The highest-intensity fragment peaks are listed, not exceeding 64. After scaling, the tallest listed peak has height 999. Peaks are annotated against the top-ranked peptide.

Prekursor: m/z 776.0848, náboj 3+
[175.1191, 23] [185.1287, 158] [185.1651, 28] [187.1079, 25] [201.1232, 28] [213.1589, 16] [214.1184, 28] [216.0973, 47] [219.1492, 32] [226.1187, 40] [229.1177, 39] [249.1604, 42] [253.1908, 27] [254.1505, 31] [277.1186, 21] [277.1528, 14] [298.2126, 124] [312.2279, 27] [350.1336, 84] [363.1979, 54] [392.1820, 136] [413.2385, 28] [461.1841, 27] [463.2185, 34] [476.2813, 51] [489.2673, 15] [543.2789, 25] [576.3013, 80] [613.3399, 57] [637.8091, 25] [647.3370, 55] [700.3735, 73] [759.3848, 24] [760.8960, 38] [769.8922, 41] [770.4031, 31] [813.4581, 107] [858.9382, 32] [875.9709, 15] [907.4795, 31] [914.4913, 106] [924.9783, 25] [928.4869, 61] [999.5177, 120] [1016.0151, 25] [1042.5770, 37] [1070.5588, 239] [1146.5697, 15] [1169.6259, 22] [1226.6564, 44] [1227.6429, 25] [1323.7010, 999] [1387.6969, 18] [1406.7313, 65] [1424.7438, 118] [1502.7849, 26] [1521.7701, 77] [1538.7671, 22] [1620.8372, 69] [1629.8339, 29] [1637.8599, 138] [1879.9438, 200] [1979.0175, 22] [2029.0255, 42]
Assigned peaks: y1 = 175.1191, b2 = 185.1287, internal IV-28 = 185.1651, internal LS = 201.1232, internal IV = 213.1589, internal VN = 214.1184, internal NT = 216.0973, internal DI = 229.1177, internal LY-28 = 249.1604, internal PGV = 254.1505, internal LY = 277.1528, b3 = 298.2126, y3 = 363.1979, internal LYD = 392.1820, internal ALYD = 463.2185, y4 = 476.2813, b5 = 576.3013, y5 = 613.3399, y6 = 700.3735, y15-18(2+) = 760.8960, y15(2+) = 769.8922, parent-17(3+) = 770.4031, y7 = 813.4581, y17(2+) = 875.9709, y18-17(2+) = 924.9783, y8 = 928.4869, y9 = 999.5177, y10 = 1070.5588, y11 = 1169.6259, y12 = 1226.6564, y13 = 1323.7010, y14-18 = 1406.7313, y14 = 1424.7438, y15-17 = 1521.7701, y16-17 = 1620.8372, y16 = 1637.8599, y19 = 2029.0255
Proposed peptide: LALYDIVNTPGVAADLSHISTR [high]
PTMs: none; Calculated monoisotopic mass: 2325.2329 Da; Precursor error: -0.1 ppm; Cleavages seen: 18 of 21; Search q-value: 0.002; Taxon: Nematostella vectensis

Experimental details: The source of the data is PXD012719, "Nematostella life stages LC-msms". The origin of the sample is Nematostella vectensis. The peptides result from digestion with trypsin. Instrument of acquisition: Q Exactive. Fragment m/z values are singly charged equivalents where a charge could be assigned, and as recorded otherwise.